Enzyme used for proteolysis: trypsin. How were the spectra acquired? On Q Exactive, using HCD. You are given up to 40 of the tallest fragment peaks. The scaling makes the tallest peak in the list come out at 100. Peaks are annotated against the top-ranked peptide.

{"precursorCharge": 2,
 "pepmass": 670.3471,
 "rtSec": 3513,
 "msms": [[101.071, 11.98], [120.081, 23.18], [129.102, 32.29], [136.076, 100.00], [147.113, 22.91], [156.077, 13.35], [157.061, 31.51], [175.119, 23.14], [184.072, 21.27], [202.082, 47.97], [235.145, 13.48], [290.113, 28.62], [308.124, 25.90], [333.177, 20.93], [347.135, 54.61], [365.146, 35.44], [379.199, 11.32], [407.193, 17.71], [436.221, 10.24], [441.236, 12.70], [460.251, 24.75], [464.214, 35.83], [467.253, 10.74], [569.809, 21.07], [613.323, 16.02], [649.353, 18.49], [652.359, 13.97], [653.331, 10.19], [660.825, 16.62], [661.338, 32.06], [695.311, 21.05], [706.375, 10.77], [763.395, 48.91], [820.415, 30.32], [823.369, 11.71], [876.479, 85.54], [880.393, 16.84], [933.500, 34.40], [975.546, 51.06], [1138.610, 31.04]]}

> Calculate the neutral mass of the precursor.
1338.680 Da, where the mass equals 2 times (m/z − 1.00728).

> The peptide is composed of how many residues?
12 residues long.

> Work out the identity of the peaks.
147.113 [y1]; 333.177 [y3]; 649.353 [y6]; 763.395 [y7]; 876.479 [y8]; 975.546 [y9]; 1138.610 [y10]; 569.809 [y10++]; 613.323 [y11++]; 202.082 [b2]; 365.146 [b3]; 464.214 [b4]; 129.102 [y1-H2O]; 184.072 [b2-H2O]; 347.135 [b3-H2O]; 436.221 [a4]; 661.338 [prec-H2O++]; 136.076 [immonium Y]

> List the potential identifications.
  [+57.0215]-GSYVLNSTKGEK (85%)

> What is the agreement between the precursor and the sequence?
Since the calculated m/z is 670.3462, the error works out to +1.3 ppm.

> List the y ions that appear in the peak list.
y1, y3, y6, y7, y8, y9, y10 and y11.

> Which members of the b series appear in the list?
b2, b3 and b4.

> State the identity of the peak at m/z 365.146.
That's b3 at m/z 365.146, in other words the first 3 residues (GSY), charge 1+.